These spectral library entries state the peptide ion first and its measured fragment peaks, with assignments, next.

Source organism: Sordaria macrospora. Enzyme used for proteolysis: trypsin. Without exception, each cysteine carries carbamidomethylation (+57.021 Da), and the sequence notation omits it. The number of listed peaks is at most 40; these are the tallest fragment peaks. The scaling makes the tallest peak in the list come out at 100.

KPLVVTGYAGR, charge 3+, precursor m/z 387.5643
523.262 | 100 y5
438.307 | 86 b4
303.177 | 83 y3
136.076 | 73 imm Y
537.375 | 54 b5
624.310 | 51 y6
466.240 | 41 y4
84.081 | 26 imm K-NH3
232.140 | 24 y2
310.211 | 22 internal-PLV
193.097 | 21 internal-GY-CO
695.444 | 19 b7
211.143 | 19 b4-NH3²⁺
175.119 | 17 y1
171.186 | 15
129.102 | 13
339.239 | 12 b3
158.092 | 11 y1-NH3
226.155 | 10 b2
183.149 | 10
409.280 | 10 internal-PLVV
325.222 | 9
321.229 | 8 b3-H2O
159.077 | 8 internal-TG
215.113 | 8 y2-NH3
509.382 | 8 a5
286.151 | 7 y3-NH3
221.092 | 6 internal-GY
420.296 | 6 b4-H2O
804.437 | 6 y8-H2O
705.363 | 5 y7-H2O
580.282 | 5
233.623 | 5 y4²⁺
131.082 | 4 internal-TG-CO
185.165 | 4
143.118 | 4
606.302 | 4 y6-H2O
112.087 | 4 imm R-NH3
381.288 | 4
638.423 | 4 b6
Certainty: 0.99

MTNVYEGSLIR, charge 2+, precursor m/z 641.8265
837.445 | 100 y7
674.382 | 30 y6
1050.561 | 27 y9
545.340 | 24 y5
936.514 | 21 y8
347.138 | 18 b3
104.050 | 16 imm M
329.127 | 13 b3-H2O
160.079 | 12
186.123 | 12 internal-NV-CO
233.095 | 11 b2
205.100 | 10 a2
418.210 | 10 a4
175.118 | 7 y1
1151.617 | 7
216.097 | 7 internal-TN
446.206 | 6 b4
215.084 | 5 b2-H2O
214.118 | 5 internal-NV
1162.582 | 4
315.166 | 4 internal-TNV
847.428 | 2
288.202 | 2 y2
197.460 | 2
488.318 | 2 y4
169.097 | 2
136.075 | 2 imm Y
401.287 | 2 y3
656.372 | 2 y6-H2O
819.436 | 2 y7-H2O
1033.529 | 1 y9-NH3
401.186 | 1
820.424 | 1 y7-NH3
129.102 | 1
1134.581 | 1 y10-NH3
564.246 | 1
112.076 | 1
Certainty: 0.99

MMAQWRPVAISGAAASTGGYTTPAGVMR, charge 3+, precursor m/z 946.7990
1109.539 | 100 y11
630.339 | 64 y6
832.432 | 62 y8
1052.522 | 59 y10
1297.620 | 58 y13
1210.591 | 47 y12
1184.607 | 45 b10
1399.687 | 35 b13
731.388 | 33 y7
995.497 | 32 y9
1368.658 | 27 y14
1071.524 | 25 b9
1470.742 | 18 b14
1328.643 | 18 b12
1542.763 | 15
1261.591 | 14
1000.479 | 14 b8
1271.628 | 13 b11
1310.652 | 13 b12-H2O
1471.727 | 12
804.365 | 11 b6
1439.668 | 11
1541.776 | 10 b15
306.159 | 10 y2
1513.746 | 8
263.088 | 7 b2
358.174 | 7
216.098 | 6 internal-SGA
892.535 | 6
301.129 | 5
1628.769 | 5
1592.846 | 5
235.092 | 5 a2
1111.528 | 5
287.134 | 5 internal-SGAA
1332.623 | 5 b27²⁺
700.853 | 5
1156.590 | 5
613.309 | 4 y6-NH3
462.187 | 4 b4
Certainty: 0.99